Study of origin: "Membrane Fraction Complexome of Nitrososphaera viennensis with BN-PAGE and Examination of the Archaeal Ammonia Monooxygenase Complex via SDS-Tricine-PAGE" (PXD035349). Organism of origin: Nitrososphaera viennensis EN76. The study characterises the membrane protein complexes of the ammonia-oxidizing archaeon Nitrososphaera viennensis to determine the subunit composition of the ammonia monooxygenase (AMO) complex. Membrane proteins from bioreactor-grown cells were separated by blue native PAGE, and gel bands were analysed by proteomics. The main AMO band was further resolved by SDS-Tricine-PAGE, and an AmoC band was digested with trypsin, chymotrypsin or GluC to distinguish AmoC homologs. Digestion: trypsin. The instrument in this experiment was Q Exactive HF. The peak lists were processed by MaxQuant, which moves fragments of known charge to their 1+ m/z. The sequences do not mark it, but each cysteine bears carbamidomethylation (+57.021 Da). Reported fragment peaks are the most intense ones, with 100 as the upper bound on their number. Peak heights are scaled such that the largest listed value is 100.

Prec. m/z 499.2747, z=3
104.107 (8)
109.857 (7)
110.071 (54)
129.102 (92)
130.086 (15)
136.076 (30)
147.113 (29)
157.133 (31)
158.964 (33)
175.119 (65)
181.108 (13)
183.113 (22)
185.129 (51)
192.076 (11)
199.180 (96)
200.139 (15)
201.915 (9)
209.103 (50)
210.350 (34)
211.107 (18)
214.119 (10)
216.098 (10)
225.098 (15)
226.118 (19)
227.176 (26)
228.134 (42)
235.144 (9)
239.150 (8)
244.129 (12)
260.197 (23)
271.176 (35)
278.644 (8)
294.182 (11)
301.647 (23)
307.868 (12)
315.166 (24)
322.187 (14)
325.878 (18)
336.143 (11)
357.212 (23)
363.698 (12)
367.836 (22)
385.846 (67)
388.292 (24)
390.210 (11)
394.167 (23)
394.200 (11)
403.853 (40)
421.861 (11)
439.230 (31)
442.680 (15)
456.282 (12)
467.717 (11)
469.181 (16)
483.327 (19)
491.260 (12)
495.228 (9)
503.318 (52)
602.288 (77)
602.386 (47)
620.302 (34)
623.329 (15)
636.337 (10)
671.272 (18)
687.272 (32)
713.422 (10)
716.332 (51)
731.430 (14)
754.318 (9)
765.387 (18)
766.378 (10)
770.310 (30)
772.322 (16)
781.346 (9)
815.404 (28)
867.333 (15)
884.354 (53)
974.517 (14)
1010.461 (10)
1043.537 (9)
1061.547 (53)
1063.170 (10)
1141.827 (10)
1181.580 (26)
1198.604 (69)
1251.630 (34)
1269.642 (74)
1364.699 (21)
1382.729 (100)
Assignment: LLAHSNEEVDKLK
Certainty: 99%
Formula: C65H110N18O22 | Theoretical neutral mass: 1494.8042 Da | Precursor error: -1.3 ppm | Backbone bonds with an ion: 11 of 12 | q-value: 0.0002
What each peak is: [(147.113, "y1 +K"), (260.197, "y2 +L"), (388.292, "y3 +K"), (503.318, "y4 +D"), (602.386, "y5 +V"), (731.430, "y6 +E"), (974.517, "y8 +NE"), (1061.547, "y9 +S"), (1198.604, "y10 +H"), (1269.642, "y11 +A"), (1382.729, "y12 +L"), (227.176, "b2 +LL"), (765.387, "b7"), (129.102, "y1-H2O"), (130.086, "y1-NH3"), (713.422, "y6-H2O"), (357.212, "y6-H2O++"), (1043.537, "y9-H2O"), (1181.580, "y10-NH3"), (1251.630, "y11-H2O"), (199.180, "a2"), (322.187, "internal LAH"), (456.282, "internal VDKL"), (110.071, "imm(H)")]